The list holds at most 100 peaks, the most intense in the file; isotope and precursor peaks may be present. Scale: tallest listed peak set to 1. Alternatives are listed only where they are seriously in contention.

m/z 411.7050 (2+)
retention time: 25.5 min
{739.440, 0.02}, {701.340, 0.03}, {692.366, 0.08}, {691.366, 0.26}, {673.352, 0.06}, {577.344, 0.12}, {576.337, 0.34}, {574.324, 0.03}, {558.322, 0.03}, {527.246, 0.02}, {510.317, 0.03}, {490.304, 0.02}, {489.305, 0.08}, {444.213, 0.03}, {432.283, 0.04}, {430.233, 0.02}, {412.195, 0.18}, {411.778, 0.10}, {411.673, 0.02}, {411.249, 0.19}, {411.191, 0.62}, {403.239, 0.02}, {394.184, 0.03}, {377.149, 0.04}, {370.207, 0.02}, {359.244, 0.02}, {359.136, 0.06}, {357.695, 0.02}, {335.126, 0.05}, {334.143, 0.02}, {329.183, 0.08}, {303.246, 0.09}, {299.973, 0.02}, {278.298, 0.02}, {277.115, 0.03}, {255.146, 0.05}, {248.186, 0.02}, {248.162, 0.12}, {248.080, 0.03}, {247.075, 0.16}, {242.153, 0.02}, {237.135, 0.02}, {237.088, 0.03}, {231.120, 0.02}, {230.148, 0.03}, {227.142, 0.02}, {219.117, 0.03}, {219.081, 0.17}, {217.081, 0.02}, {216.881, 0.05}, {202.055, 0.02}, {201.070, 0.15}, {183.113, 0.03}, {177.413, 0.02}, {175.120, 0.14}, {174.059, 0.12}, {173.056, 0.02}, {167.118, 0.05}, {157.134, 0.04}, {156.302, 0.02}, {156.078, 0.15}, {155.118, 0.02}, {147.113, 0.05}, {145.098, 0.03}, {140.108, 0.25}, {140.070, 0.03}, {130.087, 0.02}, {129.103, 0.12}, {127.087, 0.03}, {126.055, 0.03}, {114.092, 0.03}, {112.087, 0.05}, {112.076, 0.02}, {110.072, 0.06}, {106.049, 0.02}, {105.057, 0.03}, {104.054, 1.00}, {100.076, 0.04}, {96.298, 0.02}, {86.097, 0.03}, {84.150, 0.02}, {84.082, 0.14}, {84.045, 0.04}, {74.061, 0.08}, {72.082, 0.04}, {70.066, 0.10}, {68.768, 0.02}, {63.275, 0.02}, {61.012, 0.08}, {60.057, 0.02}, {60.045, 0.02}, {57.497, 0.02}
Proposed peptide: MDSGK(prop)TK
Assignment confidence: highly likely, 90%
Modified residues: propionylation on K5
Formula: C33H59N9O13S
Mass error: +0.2 ppm
Intensity explained: 46%
Bond coverage: 6 of 6
Protein match: Ribosome biogenesis protein BRX1 homolog (BRIX1, Q8TDN6)
Organism: Homo sapiens
Neutral mass: 821.395 Da
Residues whose order the peaks leave open: none
Assignments:
y1: 147.113
y2: 248.162
y3: 432.283
y4: 489.305
y5: 576.337
y6: 691.366
b2: 247.075
y1-H2O: 129.103
y1-NH3: 130.087
y2-H2O: 230.148
y5-H2O: 558.322
y6-H2O: 673.352
a2: 219.081
int(GK(prop)): 242.153
int(SGK(prop)): 329.183
int(SGK(prop)T): 430.233
int(DSGK(prop)): 444.213
Imm-S: 60.045
Imm-T: 74.061
Imm-K-NH3: 84.082
Imm-M: 104.054
Imm-M 13C: 105.057
b2 13C: 248.080
y4 13C: 490.304
y5 13C: 577.344
y6 13C: 692.366

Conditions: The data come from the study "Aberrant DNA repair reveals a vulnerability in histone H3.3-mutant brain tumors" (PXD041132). The sample is from Homo sapiens. The sample was digested using trypsin. Instrument: Q Exactive HF (fragmentation by HCD).